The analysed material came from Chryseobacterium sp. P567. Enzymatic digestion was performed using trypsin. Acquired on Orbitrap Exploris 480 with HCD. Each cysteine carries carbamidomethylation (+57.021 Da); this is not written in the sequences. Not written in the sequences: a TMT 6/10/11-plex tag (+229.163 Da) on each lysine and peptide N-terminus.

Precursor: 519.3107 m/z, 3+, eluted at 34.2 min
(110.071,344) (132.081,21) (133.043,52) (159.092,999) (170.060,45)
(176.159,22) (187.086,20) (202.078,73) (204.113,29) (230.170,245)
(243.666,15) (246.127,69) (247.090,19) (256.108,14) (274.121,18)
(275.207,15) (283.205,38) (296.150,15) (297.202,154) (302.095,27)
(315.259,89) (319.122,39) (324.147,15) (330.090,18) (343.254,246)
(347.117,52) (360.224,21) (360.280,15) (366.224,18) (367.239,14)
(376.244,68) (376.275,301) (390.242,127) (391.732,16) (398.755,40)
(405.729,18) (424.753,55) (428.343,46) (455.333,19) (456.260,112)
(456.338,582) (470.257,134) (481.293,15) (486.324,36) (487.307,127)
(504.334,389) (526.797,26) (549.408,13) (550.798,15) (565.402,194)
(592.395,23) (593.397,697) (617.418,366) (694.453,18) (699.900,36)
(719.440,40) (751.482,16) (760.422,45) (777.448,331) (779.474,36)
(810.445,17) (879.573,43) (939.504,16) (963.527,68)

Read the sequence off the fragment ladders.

Converting the precursor at m/z 519.3107 (3+) to neutral mass gives 1554.910 Da.

The y series goes from the C-terminus, and its starting value is water plus a proton (19.018):
y1 376.275: +357.257 = K(+229.16)
y2 504.334: +128.059 = Q
y3 617.418: +113.084 = L/I
y4 777.448: +160.030 = C(+57.02)
y5 963.527: +186.079 = W
Between the last y ion and the whole peptide (MH+): 592.39 = a gap, left open

Here is the b series, read from the N-terminus and starting from a proton (1.007):
b1 343.254: +342.247 = L/I with the terminal +229.16
b2 456.338: +113.084 = L/I
b3 593.397: +137.059 = H
b4 779.474: +186.077 = W
b5 939.504: +160.030 = C(+57.02)
Last b ion to whole peptide (MH+, less water): 598.40 = a gap, left open

It matches ILHWCLQK, which is 1554.911 Da by calculation. Caveat: nothing in these steps tells L from I.

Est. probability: 0.99
Labelled peaks: 110.071 H immonium; 133.043 C(cam) immonium; 159.092 W immonium; 230.170 intact tag; 246.127 internal-CL-CO; 274.121 internal-CL; 296.150 internal-HW-CO; 297.202 b3^2+; 315.259 a1; 319.122 internal-WC-CO; 324.147 internal-HW; 343.254 b1; 347.117 internal-WC; 376.275 y1; 390.242 b4^2+; 428.343 a2; 456.338 b2; 470.257 b5^2+; 486.324 y2-H2O; 487.307 y2-NH3; 504.334 y2; 526.797 b6^2+; 550.798 y6^2+; 565.402 a3; 593.397 b3; 617.418 y3; 751.482 a4; 760.422 y4-NH3; 777.448 y4; 779.474 b4; 939.504 b5; 963.527 y5